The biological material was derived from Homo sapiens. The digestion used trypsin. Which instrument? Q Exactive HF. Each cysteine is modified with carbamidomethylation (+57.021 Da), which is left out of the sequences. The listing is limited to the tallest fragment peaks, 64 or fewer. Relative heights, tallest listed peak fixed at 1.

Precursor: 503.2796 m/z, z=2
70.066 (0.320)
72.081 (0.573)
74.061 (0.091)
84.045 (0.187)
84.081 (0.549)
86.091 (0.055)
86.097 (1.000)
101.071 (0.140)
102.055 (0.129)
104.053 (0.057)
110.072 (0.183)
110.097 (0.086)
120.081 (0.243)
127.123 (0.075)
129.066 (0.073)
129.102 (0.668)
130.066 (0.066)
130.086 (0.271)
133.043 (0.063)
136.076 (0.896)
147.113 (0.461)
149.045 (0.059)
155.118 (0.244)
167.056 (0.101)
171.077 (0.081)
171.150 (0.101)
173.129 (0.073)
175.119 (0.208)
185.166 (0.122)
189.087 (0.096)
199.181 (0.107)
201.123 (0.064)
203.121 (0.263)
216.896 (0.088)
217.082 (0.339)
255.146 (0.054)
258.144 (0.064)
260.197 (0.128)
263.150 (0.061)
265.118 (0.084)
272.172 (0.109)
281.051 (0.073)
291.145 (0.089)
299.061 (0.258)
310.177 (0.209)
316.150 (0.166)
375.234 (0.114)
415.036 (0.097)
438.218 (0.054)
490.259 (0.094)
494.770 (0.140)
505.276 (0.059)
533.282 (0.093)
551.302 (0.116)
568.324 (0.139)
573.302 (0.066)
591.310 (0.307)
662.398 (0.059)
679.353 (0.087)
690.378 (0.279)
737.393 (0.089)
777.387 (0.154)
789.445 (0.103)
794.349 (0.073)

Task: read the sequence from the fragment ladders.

The precursor at m/z 503.2796, charge 2+, has a neutral mass of 1004.545 Da.

y-ion ladder, read starting at the C-terminus, from H2O plus a proton (19.018):
y1 147.113: +128.095 = K
y2 310.177: +163.064 = Y
y(n) 737.393: +427.216 = a gap, left open
From the last y ion up to MH+: 268.16 = a gap, left open

b ions in order from the N-terminus, measured from a proton (1.007):
b1 155.118: +154.111 = K with the terminal +26.02
b(n) 568.324: +413.206 = a gap, left open
MH+ - H2O - last b ion: 419.22 = a gap, left open

Across the two ladders, b 155.118 to the complement of y 737.393: 114.05 = N
Across the two ladders, b 568.324 to the complement of y 737.393: 299.16 = a gap that could be L/I + W
Across the two ladders, b 568.324 to the complement of y 310.177: 128.06 = Q

Result: [Delta:H(2)C(2)]-KN(299.16 Da)QYK, incomplete where a mass is shown.

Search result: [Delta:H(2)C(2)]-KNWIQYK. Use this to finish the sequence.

299.16: WI, 299.163 by calculation
Total: 1004.544 Da calculated, 1004.545 Da from the precursor.

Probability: 85%
What each peak is: immonium L/I = 86.097; immonium Y = 136.076; y1-H2O = 129.102; immonium K-NH3 = 84.081; y1 = 147.113; y1-NH3 = 130.086; b1 = 155.118; y2 = 310.177; immonium Q-NH3 = 84.045; precursor-NH3++ = 494.770; immonium Q = 101.071; b4 = 568.324; b4-NH3 = 551.302; y5 = 737.393; b5-NH3 = 679.353; a1 = 127.123